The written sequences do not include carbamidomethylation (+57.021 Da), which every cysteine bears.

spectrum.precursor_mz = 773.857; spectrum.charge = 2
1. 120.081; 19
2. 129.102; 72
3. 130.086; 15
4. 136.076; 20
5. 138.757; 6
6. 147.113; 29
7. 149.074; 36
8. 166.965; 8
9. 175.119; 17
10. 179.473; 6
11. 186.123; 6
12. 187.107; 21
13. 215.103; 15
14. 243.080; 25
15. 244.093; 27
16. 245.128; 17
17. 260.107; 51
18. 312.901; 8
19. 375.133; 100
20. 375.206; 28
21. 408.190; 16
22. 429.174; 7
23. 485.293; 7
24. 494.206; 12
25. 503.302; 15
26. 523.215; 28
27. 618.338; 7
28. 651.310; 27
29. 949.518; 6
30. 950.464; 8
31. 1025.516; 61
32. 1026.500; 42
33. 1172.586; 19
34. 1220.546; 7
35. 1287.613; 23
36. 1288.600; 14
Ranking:
  MQDFPFYDKPMK - firm, 99%
Mods: none
Formula: C72H103N15O19S2
Theoretical neutral mass: 1545.6996 Da
Cleavages seen: 6 of 11
Protein match: RRM domain-containing protein (LOC100841222, I1HLM8)
Protein positions: 83-94
Species: Brachypodium distachyon
Precursor neutral mass: 1545.699 Da
Assigned peaks: F immonium = 120.081; y1-H2O = 129.102; y1-NH3 = 130.086; Y immonium = 136.076; y1 = 147.113; b2-NH3 = 243.080; int. QD = 244.093; int. FP = 245.128; b2 = 260.107; b3 = 375.133; y3 = 375.206; int. PFY = 408.190; y4-H2O = 485.293; y4 = 503.302; y8 = 1025.516; y9 = 1172.586; y10 = 1287.613

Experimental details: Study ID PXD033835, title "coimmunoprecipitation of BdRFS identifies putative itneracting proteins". The material is from Brachypodium distachyon. Recorded for this sample: material: leaf; health: healthy; extract: co-immunoprecipitation eluate, in-gel trypsin digest. The proteins had been digested by trypsin. Instrument | Q Exactive HF. These are deconvoluted peaks, so an ion of higher charge, the precursor included, can appear at its 1+ m/z.